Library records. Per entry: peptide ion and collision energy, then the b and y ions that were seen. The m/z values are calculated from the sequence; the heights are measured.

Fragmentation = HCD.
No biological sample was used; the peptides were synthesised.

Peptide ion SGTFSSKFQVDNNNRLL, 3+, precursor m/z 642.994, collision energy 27
132.1019;0.425 y1
145.0608;0.145 b2
245.1860;0.094 y2
246.1084;0.399 b3
401.2871;0.080 y3
515.3300;0.109 y4
629.3729;0.265 y5
680.8702;0.094 y11++
724.3862;0.318 y12++
743.4158;0.526 y6
767.9023;1.000 y13++
841.4365;0.851 y14++
858.4428;0.653 y7
891.9603;0.092 y15++
957.5112;0.306 y8
1085.5698;0.201 y9
1232.6382;0.149 y10

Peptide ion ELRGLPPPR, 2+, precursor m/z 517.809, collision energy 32
175.1190;0.202 y1
233.6423;0.029 y4++
243.1339;0.018 b2
272.1717;0.037 y2
285.1739;0.023 b5++
333.7003;0.310 b6++
369.2245;0.067 y3
382.2267;0.091 b7++
396.7456;0.043 y7++
399.2350;0.094 b3
430.7531;0.009 b8++
453.2876;1.000 y8++
456.2565;0.021 b4
466.2773;0.477 y4
569.3406;0.272 b5
579.3613;0.034 y5
636.3828;0.236 y6
666.3933;0.079 b6
763.4461;0.032 b7
860.4988;0.080 b8

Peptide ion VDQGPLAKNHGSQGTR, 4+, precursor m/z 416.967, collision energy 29
175.1190;0.088 y1
215.1026;0.164 b2
333.1881;0.098 y3
422.5618;0.203 y12+++
428.7047;0.139 y8++
441.5690;0.371 y13+++
484.2552;0.125 y14+++
492.7521;0.201 y9++
522.5975;0.683 y15+++
528.2707;0.360 y10++
548.2787;0.110 y5
584.8127;0.126 y11++
605.3002;0.254 y6
633.3391;0.341 y12++
661.8499;1.000 y13++
856.4020;0.091 y8
984.4969;0.063 y9

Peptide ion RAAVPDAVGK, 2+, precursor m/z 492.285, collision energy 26
147.1128;0.211 y1
204.1343;1.000 y2
228.1455;0.004 b2
299.1826;0.013 b3
303.2027;0.162 y3
305.6690;0.016 b6++
341.1876;0.108 b7++
374.2398;0.457 y4
390.7218;0.029 b8++
398.2510;0.190 b4
419.2325;0.018 b9++
489.2667;0.022 y5
586.3195;0.149 y6
610.3307;0.730 b6
681.3679;0.713 b7
685.3879;0.012 y7
756.4250;0.010 y8
780.4363;0.854 b8
827.4622;0.040 y9
837.4577;0.322 b9

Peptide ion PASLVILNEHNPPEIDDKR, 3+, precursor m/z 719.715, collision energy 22
169.0972;0.402 b2
175.1190;0.084 y1
256.1292;0.199 b3
303.2139;0.536 y2
369.2133;0.355 b4
418.2408;0.063 y3
468.2816;0.371 b5
485.2536;0.446 y8++
537.8007;0.105 b10++
542.2751;0.063 y9++
581.3657;0.150 b6
594.8222;0.482 b11++
610.8046;0.125 y10++
643.3486;0.037 b12++
646.3519;0.038 y5
675.3259;0.081 y11++
694.4498;0.080 b7
732.3473;0.346 y12++
756.3963;0.041 b14++
788.8893;0.480 y13++
812.9383;0.026 b15++
845.4314;0.870 y14++
870.4518;0.035 b16++
872.4472;0.106 y7
894.9656;0.655 y15++
927.9653;0.300 b17++
937.5353;0.026 b9
951.5076;0.231 y16++
969.5000;0.421 y8
995.0236;1.000 y17++
1030.5422;0.253 y18++
1074.5942;0.029 b10
1083.5430;0.057 y9
1188.6372;0.114 b11

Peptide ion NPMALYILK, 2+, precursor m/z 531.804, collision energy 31
147.1128;0.371 y1
212.1030;0.145 b2
260.1969;0.371 y2
343.1435;0.161 b3
373.2809;0.211 y3
414.1806;0.077 b4
474.7830;0.842 y8++
527.2646;0.053 b5
536.3442;0.443 y4
649.4283;0.383 y5
690.3279;0.067 b6
720.4655;1.000 y6
803.4120;0.024 b7
851.5059;0.538 y7
948.5587;0.058 y8

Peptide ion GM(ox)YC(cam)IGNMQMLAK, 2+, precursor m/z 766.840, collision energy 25
147.1128;0.175 y1
205.0641;0.314 b2
218.1499;0.152 y2
331.2340;0.080 y3
368.1275;0.092 b3
462.2745;0.051 y4
528.1581;0.162 b4
641.2422;0.095 b5
664.8116;0.179 y11++
835.4164;0.063 y7
892.4379;1.000 y8
1005.5220;0.415 y9
1165.5526;0.281 y10
1328.6160;0.272 y11

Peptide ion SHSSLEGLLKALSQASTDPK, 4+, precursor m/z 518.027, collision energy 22
147.1128;0.025 y1
225.0982;0.055 b2
244.1656;0.954 y2
274.1397;0.117 y5++
309.6583;0.125 y6++
321.1481;0.090 b6++
349.6588;0.051 b7++
359.1925;0.028 y3
373.6876;0.067 y7++
399.1623;0.030 b4
406.2009;0.194 b8++
412.9031;0.032 b12+++
417.2036;0.035 y8++
441.9138;0.070 b13+++
460.2402;0.211 y4
462.7429;0.057 b9++
484.5999;0.149 b14+++
508.2790;0.257 b15+++
509.2642;0.379 y10++
512.2463;0.163 b5
526.7904;0.031 b10++
537.2897;0.114 b16+++
547.2722;1.000 y5
562.3090;0.228 b11++
573.3117;0.078 y11++
609.3145;0.064 b18+++
618.3093;0.955 y6
618.8510;0.530 b12++
629.8537;0.343 y12++
641.2889;0.171 b6
662.3670;0.503 b13++
686.3958;0.058 y13++
698.3104;0.207 b7
714.9065;0.234 y14++
726.3963;0.644 b14++
746.3679;0.035 y7
761.9149;0.255 b15++
779.4278;0.034 y15++
811.3945;0.128 b8
924.4785;0.096 b9

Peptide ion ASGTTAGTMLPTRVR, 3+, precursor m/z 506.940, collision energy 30
159.0764;0.221 b2
175.1190;0.126 y1
216.0979;0.015 b3
314.6981;0.015 y5++
317.1456;0.015 b4
436.7604;0.046 y7++
487.2842;0.064 y8++
515.7949;0.524 y9++
551.3135;0.581 y10++
601.8373;0.777 y11++
628.3889;0.059 y5
652.3612;0.215 y12++
680.8719;1.000 y13++
724.3879;0.362 y14++

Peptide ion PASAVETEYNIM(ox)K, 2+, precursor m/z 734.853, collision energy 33
147.1128;0.367 y1
169.0972;1.000 b2
256.1292;0.821 b3
294.1482;0.496 y2
327.1663;0.953 b4
407.2323;0.204 y3
426.2347;0.324 b5
521.2752;0.225 y4
555.2773;0.148 b6
571.7736;0.105 y9++
656.3250;0.069 b7
684.3385;0.211 y5
785.3676;0.123 b8
813.3811;0.115 y6
914.4288;0.279 y7
948.4309;0.067 b9
1043.4714;0.478 y8
1062.4739;0.136 b10
1142.5398;0.202 y9
1213.5769;0.126 y10
1300.6089;0.266 y11
1371.6461;0.108 y12